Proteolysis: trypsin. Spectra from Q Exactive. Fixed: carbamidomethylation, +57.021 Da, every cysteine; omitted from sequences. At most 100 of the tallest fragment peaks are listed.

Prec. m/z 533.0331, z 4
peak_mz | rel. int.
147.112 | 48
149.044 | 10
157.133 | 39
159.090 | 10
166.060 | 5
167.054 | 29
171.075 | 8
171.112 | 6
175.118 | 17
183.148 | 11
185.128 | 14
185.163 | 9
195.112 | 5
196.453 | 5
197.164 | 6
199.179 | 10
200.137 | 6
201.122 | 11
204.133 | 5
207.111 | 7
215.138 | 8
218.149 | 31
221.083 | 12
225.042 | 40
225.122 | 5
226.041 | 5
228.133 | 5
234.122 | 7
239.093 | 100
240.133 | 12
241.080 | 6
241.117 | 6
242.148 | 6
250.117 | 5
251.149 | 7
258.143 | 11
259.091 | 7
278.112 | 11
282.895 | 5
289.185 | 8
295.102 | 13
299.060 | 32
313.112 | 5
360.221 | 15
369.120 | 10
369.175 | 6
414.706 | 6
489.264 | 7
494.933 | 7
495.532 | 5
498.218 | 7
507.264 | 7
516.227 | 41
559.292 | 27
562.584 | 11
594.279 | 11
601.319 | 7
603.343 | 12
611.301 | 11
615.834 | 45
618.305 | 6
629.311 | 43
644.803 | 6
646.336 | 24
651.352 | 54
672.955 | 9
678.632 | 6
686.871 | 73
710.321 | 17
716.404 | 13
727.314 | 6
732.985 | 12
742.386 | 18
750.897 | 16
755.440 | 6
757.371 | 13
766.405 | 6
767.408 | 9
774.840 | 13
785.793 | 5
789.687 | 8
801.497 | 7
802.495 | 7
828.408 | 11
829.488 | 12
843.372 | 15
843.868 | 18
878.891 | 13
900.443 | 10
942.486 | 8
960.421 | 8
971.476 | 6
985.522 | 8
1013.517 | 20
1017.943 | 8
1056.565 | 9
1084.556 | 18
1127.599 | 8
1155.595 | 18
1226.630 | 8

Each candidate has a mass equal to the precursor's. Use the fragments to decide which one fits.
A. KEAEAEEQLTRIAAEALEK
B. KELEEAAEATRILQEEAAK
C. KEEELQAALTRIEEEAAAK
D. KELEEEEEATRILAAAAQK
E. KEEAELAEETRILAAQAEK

The answer is C. b and y ions matched to peaks: 2 for A, 8 for B, 17 for C, 4 for D and 3 for E.

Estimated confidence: confident
Assigned peaks: {"y1": 147.112, "y2-18": 200.137, "y2-17": 201.122, "y2": 218.149, "b2-18": 240.133, "b2-17": 241.117, "b2": 258.143, "y3": 289.185, "y4": 360.221, "b3-18": 369.175, "b7^2+": 414.706, "y5": 489.264, "b4-18": 498.218, "b4": 516.227, "y10^2+": 559.292, "a5": 601.319, "b5-18": 611.301, "y11^2+": 615.834, "y6": 618.305, "b5": 629.311, "y12^2+": 651.352, "y13^2+": 686.871, "y14-17^2+": 742.386, "y14^2+": 750.897, "b6": 757.371, "b7": 828.408}